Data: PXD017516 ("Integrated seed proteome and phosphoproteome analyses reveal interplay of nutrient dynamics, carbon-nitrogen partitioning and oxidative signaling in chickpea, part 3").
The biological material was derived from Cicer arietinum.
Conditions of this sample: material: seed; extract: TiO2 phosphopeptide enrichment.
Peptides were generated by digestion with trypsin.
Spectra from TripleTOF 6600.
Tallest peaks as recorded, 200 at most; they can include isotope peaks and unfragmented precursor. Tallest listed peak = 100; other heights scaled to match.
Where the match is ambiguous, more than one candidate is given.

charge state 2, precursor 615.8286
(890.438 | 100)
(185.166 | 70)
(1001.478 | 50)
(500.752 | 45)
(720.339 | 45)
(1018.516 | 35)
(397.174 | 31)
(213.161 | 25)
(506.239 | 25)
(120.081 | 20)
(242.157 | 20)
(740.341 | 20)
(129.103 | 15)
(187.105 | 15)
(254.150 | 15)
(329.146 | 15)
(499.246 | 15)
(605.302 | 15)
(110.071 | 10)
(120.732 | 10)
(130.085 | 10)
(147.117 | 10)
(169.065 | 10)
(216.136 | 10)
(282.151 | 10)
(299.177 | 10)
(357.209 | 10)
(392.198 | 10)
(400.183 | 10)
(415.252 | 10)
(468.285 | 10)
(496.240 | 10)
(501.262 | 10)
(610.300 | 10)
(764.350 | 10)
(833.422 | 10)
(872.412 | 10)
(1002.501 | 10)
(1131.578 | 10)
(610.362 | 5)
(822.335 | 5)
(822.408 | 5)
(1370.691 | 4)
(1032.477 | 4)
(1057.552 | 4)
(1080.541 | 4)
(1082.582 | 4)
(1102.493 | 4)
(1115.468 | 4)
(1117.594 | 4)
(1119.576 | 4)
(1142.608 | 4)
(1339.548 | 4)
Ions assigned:
- y3+ +MNK, 392.198
- y4+ +N, 506.239
- y5+ +V, 605.302
- y6+ +D, 720.339
- y7+ +I, 833.422
- y8+ +G, 890.438
- y9+ +Q, 1018.516
- y10+ +L, 1131.578
- b2+ +VL, 213.161
- y1-H2O+, 129.103
- y1-NH3+, 130.085
- y9-NH3+, 1001.478
- y9-H2O++, 500.752
- a2+, 185.166
- int DVN, 329.146
Proposed peptide: VLQGIDVNMNK
Assignment confidence: secure
Other candidates: n/a
Mods: none
Molecular formula: C52H91N15O17S
Calculated mass: 1229.6438 Da
Mass error: -0.9 ppm
Share of listed intensity explained: 57%
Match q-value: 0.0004
Source protein: 3-phosphoshikimate 1-carboxyvinyltransferase (LOC101500464, A0A1S2YLL6)
Protein positions: 399-409
Species: Cicer arietinum
Precursor neutral mass: 1229.643 Da
Order not fixed by the main ion series: M9-K11